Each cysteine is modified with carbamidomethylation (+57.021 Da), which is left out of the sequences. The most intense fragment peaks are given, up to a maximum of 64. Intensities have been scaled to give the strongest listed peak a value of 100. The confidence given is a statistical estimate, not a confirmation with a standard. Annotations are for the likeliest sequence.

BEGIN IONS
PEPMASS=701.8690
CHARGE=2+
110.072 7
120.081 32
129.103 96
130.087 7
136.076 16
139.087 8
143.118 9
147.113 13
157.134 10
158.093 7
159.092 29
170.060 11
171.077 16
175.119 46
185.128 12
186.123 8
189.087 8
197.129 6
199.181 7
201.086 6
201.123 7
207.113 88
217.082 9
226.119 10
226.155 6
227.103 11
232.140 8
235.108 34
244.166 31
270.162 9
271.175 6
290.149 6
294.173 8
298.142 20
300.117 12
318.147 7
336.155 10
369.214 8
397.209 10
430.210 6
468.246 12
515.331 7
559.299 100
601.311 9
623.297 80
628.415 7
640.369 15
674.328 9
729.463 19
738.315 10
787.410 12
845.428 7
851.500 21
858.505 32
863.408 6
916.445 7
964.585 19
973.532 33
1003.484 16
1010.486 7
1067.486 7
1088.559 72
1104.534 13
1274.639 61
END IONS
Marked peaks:
ion	m/z
y9	1088.559
y10	1274.639
y1	175.119
y8	973.532
y7	858.505
imm W	159.092
y6	729.463
y1-17	158.093
y4	515.331
y5	628.415
y2-17	271.175
b3	430.210
Peptide: KWDDETLNLLR 0.99
Share of listed intensity explained: 26% | Precursor neutral mass: 1401.723 Da

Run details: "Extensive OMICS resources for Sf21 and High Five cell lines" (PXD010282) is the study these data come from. Species listed for the study: Spodoptera frugiperda and Trichoplusia ni. Experimental condition: strain: Sf21; material: cells; extract: tryptic peptides, high pH reversed-phase prefractionated; method: MaxQuant Andromeda peak list, HCD FTMS. The protein sample was treated with trypsin for digestion. These are deconvoluted peaks, so an ion of higher charge, the precursor included, can appear at its 1+ m/z.